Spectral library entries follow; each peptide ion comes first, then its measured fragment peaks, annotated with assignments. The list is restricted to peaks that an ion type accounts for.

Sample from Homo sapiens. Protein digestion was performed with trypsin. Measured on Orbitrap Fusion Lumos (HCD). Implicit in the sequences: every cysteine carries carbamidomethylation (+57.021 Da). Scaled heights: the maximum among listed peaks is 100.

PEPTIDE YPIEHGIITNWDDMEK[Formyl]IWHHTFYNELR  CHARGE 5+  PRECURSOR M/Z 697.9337
159.092 100 W immonium
288.204 37 y2
608.798 29 y9++
694.351 37 y5
701.837 39 y10++
758.380 43 y11++
777.863 30 b13++
778.361 38 b13++ 13C
836.423 100 y12++
841.420 35 y6
891.937 25 y13-H2O++
892.440 31 y13-H2O++ 13C
900.944 87 y13++
923.496 34 b8
942.467 53 y7
966.464 50 y14++
1023.976 83 y15++
1079.524 78 y8
1081.496 90 y16++
1216.580 36 y9
1402.654 26 y10
Certainty: 90%